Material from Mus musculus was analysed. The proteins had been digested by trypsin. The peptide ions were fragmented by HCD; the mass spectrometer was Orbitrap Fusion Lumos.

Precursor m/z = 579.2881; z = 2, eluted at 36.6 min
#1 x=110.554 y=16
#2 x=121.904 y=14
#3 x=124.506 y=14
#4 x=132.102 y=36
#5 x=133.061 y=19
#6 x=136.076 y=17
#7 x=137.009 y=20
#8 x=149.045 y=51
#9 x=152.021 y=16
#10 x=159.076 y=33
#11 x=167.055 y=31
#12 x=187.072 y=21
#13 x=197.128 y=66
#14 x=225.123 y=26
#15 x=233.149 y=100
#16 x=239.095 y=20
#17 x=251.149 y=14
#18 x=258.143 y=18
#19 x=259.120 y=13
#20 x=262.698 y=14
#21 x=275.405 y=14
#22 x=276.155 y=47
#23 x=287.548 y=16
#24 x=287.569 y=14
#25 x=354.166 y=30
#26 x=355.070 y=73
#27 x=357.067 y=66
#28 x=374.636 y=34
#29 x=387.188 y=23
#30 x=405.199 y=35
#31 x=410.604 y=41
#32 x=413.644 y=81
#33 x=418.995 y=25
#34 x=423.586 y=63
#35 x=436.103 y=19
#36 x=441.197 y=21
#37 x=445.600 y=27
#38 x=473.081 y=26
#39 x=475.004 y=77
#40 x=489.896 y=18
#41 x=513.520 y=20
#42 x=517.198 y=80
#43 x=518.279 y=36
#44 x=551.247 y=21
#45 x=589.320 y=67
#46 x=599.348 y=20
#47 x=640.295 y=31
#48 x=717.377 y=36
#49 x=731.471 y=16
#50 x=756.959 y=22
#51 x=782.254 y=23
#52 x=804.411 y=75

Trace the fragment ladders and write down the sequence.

With a charge of 2+, the precursor at m/z 579.2881 amounts to 1156.562 Da as a neutral molecule.

y series, C-terminal residue first, counted from water plus a proton (19.018):
y2 276.155: +257.137 = tentatively E + K, or R + T, order unknown
y3 405.199: +129.044 = E
y4 518.279: +113.080 = L/I
y5 589.320: +71.041 = A
y6 717.377: +128.057 = Q
y7 804.411: +87.034 = S
MH+ minus the last y ion: 353.16 = a gap of unknown composition

b-ion series, N-terminus onward, starting at 1.007 (a proton):
b 225.123: +224.116 = a gap of unknown composition
b 354.166: +129.043 = E
b 441.197: +87.031 = S
b 640.295: +199.098 = tentatively A + Q, order unknown

These steps get as far as [224.116 Da]ESQALE[257.137 Da], leaving the gaps open. Mass does not tell L from I, so L stands for either.

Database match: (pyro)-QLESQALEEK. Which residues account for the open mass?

224.116: (pyro)-QL, 224.116 by calculation
257.137: EK, 257.138 by calculation
Its calculated mass is 1156.561 Da, and the precursor gives 1156.562.

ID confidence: 0.99
Peak annotations: y(2)+ +EK = 276.155 | y(3)+ +E = 405.199 | y(4)+ +L = 518.279 | y(5)+ +A = 589.320 | y(6)+ +Q = 717.377 | y(7)+ +S = 804.411 | b(2)+ +(pyro)-QL = 225.123 | b(3)+ +E = 354.166 | b(4)+ +S = 441.197 | b(6)+ +QA = 640.295 | y(2)-H2O+ = 258.143 | y(3)-H2O+ = 387.188 | b(5)-H2O+ = 551.247 | a(2)+ = 197.128